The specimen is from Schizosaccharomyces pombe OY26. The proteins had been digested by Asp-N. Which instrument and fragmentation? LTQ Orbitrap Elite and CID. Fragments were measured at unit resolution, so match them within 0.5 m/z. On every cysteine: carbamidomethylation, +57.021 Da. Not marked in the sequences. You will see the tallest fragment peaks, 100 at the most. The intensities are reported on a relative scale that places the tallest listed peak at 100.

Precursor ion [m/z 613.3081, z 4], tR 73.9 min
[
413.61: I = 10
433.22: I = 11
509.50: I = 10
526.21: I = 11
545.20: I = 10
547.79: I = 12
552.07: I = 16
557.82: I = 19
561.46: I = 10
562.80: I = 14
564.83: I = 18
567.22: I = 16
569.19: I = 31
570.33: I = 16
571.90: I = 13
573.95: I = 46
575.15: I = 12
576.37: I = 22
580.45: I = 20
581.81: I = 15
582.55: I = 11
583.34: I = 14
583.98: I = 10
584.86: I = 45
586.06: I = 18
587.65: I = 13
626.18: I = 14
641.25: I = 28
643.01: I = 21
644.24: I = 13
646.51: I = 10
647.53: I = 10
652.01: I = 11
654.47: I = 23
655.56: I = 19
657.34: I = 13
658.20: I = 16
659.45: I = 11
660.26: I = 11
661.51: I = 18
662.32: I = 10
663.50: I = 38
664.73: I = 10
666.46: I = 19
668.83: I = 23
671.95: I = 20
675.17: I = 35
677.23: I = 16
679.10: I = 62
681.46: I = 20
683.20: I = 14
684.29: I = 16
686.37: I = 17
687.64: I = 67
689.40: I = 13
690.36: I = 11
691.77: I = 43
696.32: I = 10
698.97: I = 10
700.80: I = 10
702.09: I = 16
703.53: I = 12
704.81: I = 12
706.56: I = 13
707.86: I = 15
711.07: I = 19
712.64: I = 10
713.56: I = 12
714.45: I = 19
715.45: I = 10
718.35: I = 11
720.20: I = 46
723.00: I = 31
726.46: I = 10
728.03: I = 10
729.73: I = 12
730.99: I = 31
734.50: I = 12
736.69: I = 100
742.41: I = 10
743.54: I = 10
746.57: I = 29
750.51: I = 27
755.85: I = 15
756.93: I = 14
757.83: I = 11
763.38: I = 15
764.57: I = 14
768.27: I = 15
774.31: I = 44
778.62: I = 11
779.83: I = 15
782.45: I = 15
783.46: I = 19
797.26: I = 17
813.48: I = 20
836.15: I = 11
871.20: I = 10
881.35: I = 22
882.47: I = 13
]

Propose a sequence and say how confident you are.
DKWSGHNLNSWLGKKTESSYL 0.85

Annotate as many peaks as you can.
736.69 = y19^3 | 663.50 = b11^2 | 720.20 = b12^2 | 584.86 = b15^3